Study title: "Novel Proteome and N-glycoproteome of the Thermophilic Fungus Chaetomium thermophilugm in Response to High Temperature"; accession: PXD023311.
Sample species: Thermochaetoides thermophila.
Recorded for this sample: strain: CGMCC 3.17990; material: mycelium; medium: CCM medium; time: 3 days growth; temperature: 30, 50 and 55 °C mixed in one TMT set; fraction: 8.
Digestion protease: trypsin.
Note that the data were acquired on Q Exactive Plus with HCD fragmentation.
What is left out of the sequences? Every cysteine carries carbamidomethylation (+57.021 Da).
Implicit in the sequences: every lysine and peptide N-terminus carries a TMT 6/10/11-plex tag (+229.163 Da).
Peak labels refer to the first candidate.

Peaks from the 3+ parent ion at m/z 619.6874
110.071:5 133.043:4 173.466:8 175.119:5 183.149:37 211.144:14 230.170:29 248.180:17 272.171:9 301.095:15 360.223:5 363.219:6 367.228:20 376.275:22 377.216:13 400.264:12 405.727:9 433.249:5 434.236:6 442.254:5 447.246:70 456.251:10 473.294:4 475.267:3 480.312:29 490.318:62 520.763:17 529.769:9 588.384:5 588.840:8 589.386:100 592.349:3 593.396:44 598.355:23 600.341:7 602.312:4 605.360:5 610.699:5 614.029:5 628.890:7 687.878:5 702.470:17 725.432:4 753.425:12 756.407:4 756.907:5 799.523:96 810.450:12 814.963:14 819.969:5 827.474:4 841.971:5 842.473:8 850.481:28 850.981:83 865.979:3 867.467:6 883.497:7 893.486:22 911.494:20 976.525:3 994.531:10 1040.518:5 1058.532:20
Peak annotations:
* 376.275 = y1
* 490.318 = y2
* 589.386 = y3
* 702.470 = y4
* 799.523 = y5
* 400.264 = y5(2+)
* 367.228 = b1
* 480.312 = b2
* 593.396 = b3
* 753.425 = b4
* 377.216 = b4(2+)
* 810.450 = b5
* 405.727 = b5(2+)
* 911.494 = b6
* 456.251 = b6(2+)
* 1058.532 = b7
* 529.769 = b7(2+)
* 473.294 = y2-NH3
* 893.486 = b6-H2O
* 447.246 = b6-H2O(2+)
* 994.531 = b7-CH4SO
* 1040.518 = b7-H2O
* 520.763 = b7-H2O(2+)
* 725.432 = a4
* 883.497 = a6
* 598.355 = precursor-CH4SO(3+)
* 183.149 = PI-CO internal
* 211.144 = PI internal
* 110.071 = Imm-H
* 133.043 = Imm-C(cam)
* 230.170 = tag ion
Peptide: HLLCGTM[+15.9949]PIVNK
How sure: 99%
Error: -0.8 ppm
Intensity explained: 71%
Bond coverage: 11 of 11
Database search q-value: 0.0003
From protein: Uncharacterized protein (CTHT_0020030, G0S382)
Stretches of unproven order: none